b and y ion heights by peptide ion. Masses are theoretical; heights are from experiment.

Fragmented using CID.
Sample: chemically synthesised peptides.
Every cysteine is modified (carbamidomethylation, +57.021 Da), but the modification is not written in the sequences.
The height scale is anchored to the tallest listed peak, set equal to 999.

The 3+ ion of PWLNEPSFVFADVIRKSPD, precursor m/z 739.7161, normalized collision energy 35
BEGIN PEAKS
mass:967.505 | intensity:999 | ann:y17^2
mass:910.963 | intensity:549 | ann:y16^2
mass:789.420 | intensity:460 | ann:y14^2
mass:284.139 | intensity:100 | ann:b2
mass:1060.544 | intensity:100 | ann:y18^2
mass:853.941 | intensity:90 | ann:y15^2
mass:950.509 | intensity:90 | ann:b16^2
mass:994.025 | intensity:70 | ann:b17^2
mass:640.309 | intensity:60 | ann:b5
mass:623.843 | intensity:50 | ann:y11^2
mass:814.478 | intensity:50 | ann:y7
mass:929.505 | intensity:50 | ann:y8
mass:1147.611 | intensity:50 | ann:y10
mass:397.223 | intensity:40 | ann:b3
mass:715.410 | intensity:40 | ann:y6
mass:231.098 | intensity:30 | ann:y2
mass:574.309 | intensity:30 | ann:y10^2
mass:602.326 | intensity:30 | ann:y5
mass:971.462 | intensity:30 | ann:b8
mass:1000.542 | intensity:30 | ann:y9
mass:1070.531 | intensity:30 | ann:b9
mass:318.130 | intensity:20 | ann:y3
mass:407.743 | intensity:20 | ann:y7^2
mass:446.225 | intensity:20 | ann:y4
mass:511.266 | intensity:20 | ann:b4
mass:886.462 | intensity:20 | ann:b15^2
mass:1246.679 | intensity:20 | ann:y11
mass:697.377 | intensity:10 | ann:y12^2
mass:824.394 | intensity:10 | ann:b7
mass:1403.663 | intensity:10 | ann:b12
END PEAKS

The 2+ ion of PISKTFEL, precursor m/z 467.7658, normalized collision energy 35
BEGIN PEAKS
mass:724.388 | intensity:999 | ann:y6
mass:211.144 | intensity:180 | ann:b2
mass:402.219 | intensity:150 | ann:b7^2
mass:803.430 | intensity:150 | ann:b7
mass:837.472 | intensity:120 | ann:y7
mass:674.387 | intensity:50 | ann:b6
mass:426.271 | intensity:30 | ann:b4
mass:637.356 | intensity:30 | ann:y5
mass:298.176 | intensity:20 | ann:b3
mass:337.697 | intensity:20 | ann:b6^2
mass:408.213 | intensity:20 | ann:y3
mass:509.261 | intensity:20 | ann:y4
mass:527.319 | intensity:20 | ann:b5
END PEAKS

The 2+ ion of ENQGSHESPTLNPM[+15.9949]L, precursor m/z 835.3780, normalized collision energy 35
BEGIN PEAKS
mass:376.190 | intensity:999 | ann:y3
mass:1294.566 | intensity:769 | ann:b12
mass:1180.523 | intensity:509 | ann:b11
mass:490.233 | intensity:430 | ann:y4
mass:770.857 | intensity:230 | ann:y14^2
mass:769.831 | intensity:210 | ann:b14^2
mass:801.417 | intensity:210 | ann:y7
mass:869.338 | intensity:180 | ann:b8
mass:704.365 | intensity:100 | ann:y6
mass:782.306 | intensity:90 | ann:b7
mass:653.264 | intensity:70 | ann:b6
mass:696.313 | intensity:70 | ann:b13^2
mass:279.137 | intensity:60 | ann:y2
mass:1067.439 | intensity:60 | ann:b10
mass:713.835 | intensity:50 | ann:y13^2
mass:603.317 | intensity:40 | ann:y5
mass:647.787 | intensity:40 | ann:b12^2
mass:888.450 | intensity:30 | ann:y8
mass:1298.604 | intensity:30 | ann:y12
mass:621.295 | intensity:20 | ann:y11^2
mass:649.806 | intensity:20 | ann:y12^2
mass:966.391 | intensity:20 | ann:b9
mass:516.205 | intensity:10 | ann:b5
mass:577.779 | intensity:10 | ann:y10^2
mass:590.765 | intensity:10 | ann:b11^2
mass:1017.492 | intensity:10 | ann:y9
mass:1154.551 | intensity:10 | ann:y10
mass:1241.583 | intensity:10 | ann:y11
mass:1426.663 | intensity:10 | ann:y13
END PEAKS

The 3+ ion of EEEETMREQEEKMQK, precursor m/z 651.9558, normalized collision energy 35
BEGIN PEAKS
mass:646.259 | intensity:999 | ann:b10^2
mass:719.345 | intensity:466 | ann:y11^2
mass:848.387 | intensity:450 | ann:y13^2
mass:912.909 | intensity:416 | ann:y14^2
mass:1205.594 | intensity:316 | ann:y9
mass:603.301 | intensity:250 | ann:y9^2
mass:668.821 | intensity:216 | ann:y10^2
mass:904.377 | intensity:200 | ann:b14^2
mass:710.780 | intensity:166 | ann:b11^2
mass:783.866 | intensity:150 | ann:y12^2
mass:259.092 | intensity:117 | ann:b2
mass:663.349 | intensity:100 | ann:y5
mass:792.392 | intensity:100 | ann:y6
mass:460.729 | intensity:83 | ann:y7^2
mass:774.828 | intensity:83 | ann:b12^2
mass:905.367 | intensity:83 | ann:b7
mass:267.657 | intensity:67 | ann:y4^2
mass:388.135 | intensity:67 | ann:b3
mass:406.212 | intensity:67 | ann:y3
mass:534.307 | intensity:67 | ann:y4
mass:453.187 | intensity:50 | ann:b7^2
mass:525.250 | intensity:50 | ann:y8^2
mass:275.171 | intensity:33 | ann:y2
mass:332.178 | intensity:33 | ann:y5^2
mass:517.178 | intensity:33 | ann:b4
mass:749.266 | intensity:33 | ann:b6
mass:1034.410 | intensity:33 | ann:b8
mass:618.225 | intensity:17 | ann:b5
mass:840.348 | intensity:17 | ann:b13^2
mass:920.451 | intensity:17 | ann:y7
END PEAKS

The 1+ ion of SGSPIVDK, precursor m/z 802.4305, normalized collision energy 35
BEGIN PEAKS
mass:571.345 | intensity:999 | ann:y5
mass:541.298 | intensity:370 | ann:b6
mass:361.208 | intensity:360 | ann:y3
mass:442.230 | intensity:310 | ann:b5
mass:656.325 | intensity:280 | ann:b7
mass:658.377 | intensity:190 | ann:y6
mass:262.140 | intensity:70 | ann:y2
mass:329.146 | intensity:30 | ann:b4
mass:474.292 | intensity:30 | ann:y4
mass:715.398 | intensity:20 | ann:y7
END PEAKS

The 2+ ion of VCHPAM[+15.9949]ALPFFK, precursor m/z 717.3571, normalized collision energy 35
BEGIN PEAKS
mass:1037.549 | intensity:999 | ann:y9
mass:587.807 | intensity:826 | ann:y10^2
mass:538.302 | intensity:519 | ann:y4
mass:896.412 | intensity:442 | ann:b8
mass:397.165 | intensity:250 | ann:b3
mass:1174.608 | intensity:192 | ann:y10
mass:667.823 | intensity:173 | ann:y11^2
mass:940.496 | intensity:154 | ann:y8
mass:519.278 | intensity:115 | ann:y9^2
mass:441.250 | intensity:96 | ann:y3
mass:570.770 | intensity:96 | ann:b10^2
mass:644.304 | intensity:77 | ann:b11^2
mass:651.386 | intensity:77 | ann:y5
mass:1287.601 | intensity:77 | ann:b11
mass:260.106 | intensity:58 | ann:b2
mass:294.181 | intensity:58 | ann:y2
mass:869.459 | intensity:58 | ann:y7
mass:1140.533 | intensity:58 | ann:b10
mass:722.424 | intensity:38 | ann:y6
mass:783.328 | intensity:38 | ann:b7
mass:993.464 | intensity:38 | ann:b9
mass:392.167 | intensity:19 | ann:b7^2
mass:497.236 | intensity:19 | ann:b9^2
mass:565.255 | intensity:19 | ann:b5
END PEAKS

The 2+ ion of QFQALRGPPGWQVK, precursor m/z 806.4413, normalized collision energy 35
BEGIN PEAKS
mass:733.389 | intensity:999 | ann:b13^2
mass:744.415 | intensity:999 | ann:b6
mass:868.468 | intensity:999 | ann:y8
mass:1366.702 | intensity:777 | ann:b12
mass:683.854 | intensity:666 | ann:b12^2
mass:1238.643 | intensity:666 | ann:b11
mass:668.878 | intensity:555 | ann:y12^2
mass:714.393 | intensity:444 | ann:y6
mass:742.412 | intensity:444 | ann:y13^2
mass:619.825 | intensity:333 | ann:b11^2
mass:1024.569 | intensity:333 | ann:y9
mass:1137.653 | intensity:333 | ann:y10
mass:1208.690 | intensity:333 | ann:y11
mass:1465.770 | intensity:333 | ann:b13
mass:246.181 | intensity:222 | ann:y2
mass:374.240 | intensity:222 | ann:y3
mass:560.319 | intensity:222 | ann:y4
mass:617.341 | intensity:222 | ann:y5
mass:811.446 | intensity:222 | ann:y7
mass:898.489 | intensity:222 | ann:b8
mass:1052.564 | intensity:222 | ann:b10
mass:404.193 | intensity:111 | ann:b3
mass:1336.748 | intensity:111 | ann:y12
END PEAKS

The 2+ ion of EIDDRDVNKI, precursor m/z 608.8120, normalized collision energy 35
BEGIN PEAKS
mass:744.436 | intensity:999 | ann:y6
mass:843.384 | intensity:861 | ann:b7
mass:957.427 | intensity:861 | ann:b8
mass:543.265 | intensity:723 | ann:b9^2
mass:544.291 | intensity:689 | ann:y9^2
mass:430.235 | intensity:586 | ann:y7^2
mass:473.308 | intensity:482 | ann:y4
mass:487.749 | intensity:344 | ann:y8^2
mass:243.134 | intensity:241 | ann:b2
mass:260.197 | intensity:241 | ann:y2
mass:859.463 | intensity:241 | ann:y7
mass:974.490 | intensity:241 | ann:y8
mass:374.240 | intensity:207 | ann:y3
mass:372.662 | intensity:138 | ann:b6^2
mass:629.289 | intensity:103 | ann:b5
mass:1085.522 | intensity:103 | ann:b9
mass:479.217 | intensity:69 | ann:b8^2
mass:358.161 | intensity:34 | ann:b3
mass:422.196 | intensity:34 | ann:b7^2
mass:588.335 | intensity:34 | ann:y5
END PEAKS

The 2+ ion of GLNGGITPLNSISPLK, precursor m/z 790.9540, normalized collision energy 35
BEGIN PEAKS
mass:1069.625 | intensity:999 | ann:y10
mass:968.578 | intensity:749 | ann:y9
mass:705.901 | intensity:160 | ann:y14^2
mass:444.282 | intensity:140 | ann:y4
mass:1182.709 | intensity:130 | ann:y11
mass:613.330 | intensity:120 | ann:b7
mass:512.283 | intensity:90 | ann:b6
mass:1296.752 | intensity:90 | ann:y13
mass:1137.626 | intensity:80 | ann:b12
mass:357.250 | intensity:70 | ann:y3
mass:1224.658 | intensity:70 | ann:b13
mass:1239.731 | intensity:70 | ann:y12
mass:484.792 | intensity:50 | ann:y9^2
mass:644.398 | intensity:50 | ann:y6
mass:758.441 | intensity:40 | ann:y7
mass:342.177 | intensity:30 | ann:b4
mass:557.366 | intensity:30 | ann:y5
mass:648.880 | intensity:30 | ann:y13^2
mass:937.510 | intensity:30 | ann:b10
mass:1434.795 | intensity:30 | ann:b15
mass:399.199 | intensity:20 | ann:b5
mass:762.443 | intensity:20 | ann:y15^2
mass:823.467 | intensity:20 | ann:b9
mass:1024.542 | intensity:20 | ann:b11
mass:285.156 | intensity:10 | ann:b3
END PEAKS

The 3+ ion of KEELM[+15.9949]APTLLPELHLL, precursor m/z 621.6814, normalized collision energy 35
BEGIN PEAKS
mass:721.424 | intensity:999 | ann:y6
mass:571.810 | intensity:619 | ann:b10^2
mass:361.216 | intensity:270 | ann:y6^2
mass:515.268 | intensity:110 | ann:b9^2
mass:1029.529 | intensity:90 | ann:b9
mass:1142.613 | intensity:80 | ann:b10
mass:417.758 | intensity:70 | ann:y7^2
mass:834.508 | intensity:70 | ann:y7
mass:500.271 | intensity:40 | ann:b4
mass:647.307 | intensity:40 | ann:b5
mass:718.344 | intensity:40 | ann:b6
mass:809.929 | intensity:30 | ann:b14^2
mass:866.471 | intensity:30 | ann:b15^2
mass:495.329 | intensity:20 | ann:y4
mass:741.400 | intensity:20 | ann:b13^2
mass:867.971 | intensity:20 | ann:y15^2
mass:916.444 | intensity:20 | ann:b8
mass:245.186 | intensity:10 | ann:y2
mass:608.869 | intensity:10 | ann:y11^2
mass:684.858 | intensity:10 | ann:b12^2
END PEAKS